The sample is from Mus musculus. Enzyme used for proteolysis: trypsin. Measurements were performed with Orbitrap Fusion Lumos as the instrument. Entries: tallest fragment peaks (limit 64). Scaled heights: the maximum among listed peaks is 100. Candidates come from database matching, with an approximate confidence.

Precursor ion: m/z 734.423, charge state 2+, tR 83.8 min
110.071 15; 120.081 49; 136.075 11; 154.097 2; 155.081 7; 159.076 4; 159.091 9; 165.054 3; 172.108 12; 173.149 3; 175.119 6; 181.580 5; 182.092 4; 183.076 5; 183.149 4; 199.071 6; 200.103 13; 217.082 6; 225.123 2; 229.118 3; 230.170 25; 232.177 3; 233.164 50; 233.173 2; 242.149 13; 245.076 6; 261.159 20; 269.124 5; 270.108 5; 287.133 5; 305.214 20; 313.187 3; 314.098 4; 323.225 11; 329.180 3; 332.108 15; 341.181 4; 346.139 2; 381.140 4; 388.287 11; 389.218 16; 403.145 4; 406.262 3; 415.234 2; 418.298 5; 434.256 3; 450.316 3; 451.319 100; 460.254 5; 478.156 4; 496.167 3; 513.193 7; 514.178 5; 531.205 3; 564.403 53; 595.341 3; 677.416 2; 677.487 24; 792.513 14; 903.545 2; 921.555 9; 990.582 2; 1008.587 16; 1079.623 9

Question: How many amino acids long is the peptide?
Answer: 10 amino acid residues.

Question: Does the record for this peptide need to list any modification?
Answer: Yes, the following: a TMTpro tag on K10.

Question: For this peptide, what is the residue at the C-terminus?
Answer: K (lysine).

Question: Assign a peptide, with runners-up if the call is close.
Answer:
1) FLQASEDLLK(+304.21): 0.99

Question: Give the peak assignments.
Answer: immonium F = 120.081; internal AS = 159.076; internal QA-CO = 172.108; internal SE-H2O = 199.071; internal QA = 200.103; internal SE = 217.082; internal DL = 229.118; a2 = 233.164; internal LQ = 242.149; internal ED = 245.076; b2 = 261.159; internal QAS-H2O = 269.124; internal QAS = 287.133; whole tag = 305.214; internal LQA = 313.187; internal SED-H2O = 314.098; internal SED = 332.108; b3 = 389.218; internal ASED = 403.145; y1 = 451.319; b4 = 460.254; y2 = 564.403; y8-H2O²⁺ = 595.341; y3 = 677.487; y4 = 792.513; y5-H2O = 903.545; y5 = 921.555; y6-H2O = 990.582; y6 = 1008.587; y7 = 1079.623

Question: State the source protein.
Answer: Nucleoside diphosphate kinase A (Nme1, P15532), residues 40 to 49 (other genes whose proteins hold it: 1).

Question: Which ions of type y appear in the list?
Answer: y1, y2, y3, y4, y5, y6 and y7.

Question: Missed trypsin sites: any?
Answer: None present.

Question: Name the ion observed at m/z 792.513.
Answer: The peak at m/z 792.513 is assigned to y4, which represents the last 4 residues (DLLK), charge 1+.